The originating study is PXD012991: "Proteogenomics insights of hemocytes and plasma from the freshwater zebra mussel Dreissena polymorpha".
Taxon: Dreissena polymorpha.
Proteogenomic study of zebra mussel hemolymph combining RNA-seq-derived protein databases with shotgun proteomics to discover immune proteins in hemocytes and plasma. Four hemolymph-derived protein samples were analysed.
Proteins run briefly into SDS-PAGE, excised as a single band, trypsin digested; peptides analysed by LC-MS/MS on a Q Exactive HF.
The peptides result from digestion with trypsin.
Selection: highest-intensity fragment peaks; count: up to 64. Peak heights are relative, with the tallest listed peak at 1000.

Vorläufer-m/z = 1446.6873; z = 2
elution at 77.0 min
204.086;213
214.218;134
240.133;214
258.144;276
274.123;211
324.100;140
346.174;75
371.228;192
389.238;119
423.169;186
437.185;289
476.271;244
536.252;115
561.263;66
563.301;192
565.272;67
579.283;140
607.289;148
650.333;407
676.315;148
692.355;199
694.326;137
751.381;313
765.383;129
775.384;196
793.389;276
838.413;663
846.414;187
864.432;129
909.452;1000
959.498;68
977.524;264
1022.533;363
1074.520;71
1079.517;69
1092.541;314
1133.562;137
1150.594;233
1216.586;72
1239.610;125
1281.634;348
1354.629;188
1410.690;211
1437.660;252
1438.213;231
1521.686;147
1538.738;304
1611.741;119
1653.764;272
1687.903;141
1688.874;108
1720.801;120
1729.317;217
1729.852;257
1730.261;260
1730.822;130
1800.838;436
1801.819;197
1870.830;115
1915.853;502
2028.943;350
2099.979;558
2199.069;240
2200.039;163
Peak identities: y9 at 909.452 | y8 at 838.413 | y19 at 2099.979 | y17 at 1915.853 | y16 at 1800.838 | y6 at 650.333 | y10 at 1022.533 | y18 at 2028.943 | y12 at 1281.634 | b9 at 1092.541 | y7 at 751.381 | y14 at 1538.738 | int. LC[Carbamidomethyl]Y at 437.185 | b2 at 258.144 | b6 at 793.389 | y15 at 1653.764 | b8 at 977.524 | precursor-H2O^2+ at 1437.660 | y4 at 476.271 | y20 at 2199.069 | y11 at 1150.594 | b2-H2O at 240.133 | int. LC[Carbamidomethyl] at 274.123 | y13 at 1410.690 | b6-H2O at 775.384 | b3 at 371.228 | y5 at 563.301 | b11 at 1354.629 | b7-H2O at 846.414 | int. C[Carbamidomethyl]YV at 423.169 | b5-H2O at 676.315 | y14-NH3 at 1521.686 | int. C[Carbamidomethyl]Y at 324.100 | b5 at 694.326 | y11-NH3 at 1133.562 | b7 at 864.432 | b10 at 1239.610 | b13 at 1611.741 | y3 at 389.238 | int. LC[Carbamidomethyl]YV at 536.252 | b15 at 1870.830 | b9-H2O at 1074.520 | b8-H2O at 959.498
Call: EKLC[Carbamidomethyl]YVALDFDQEMQIASTSSSLEK
Est. probability: 99%
Modified residues: carbamidomethylation on C4; Formula: C124H198N30O45S2; Calculated mass: 2891.3569 Da; Error: +1.1 ppm; Intensity explained: 78%; Cleavages seen: 20 of 24; Source protein: Actin (DPMN_090930, A0A9D4KZI6); Organism: Dreissena polymorpha; Measured neutral mass: 2891.360 Da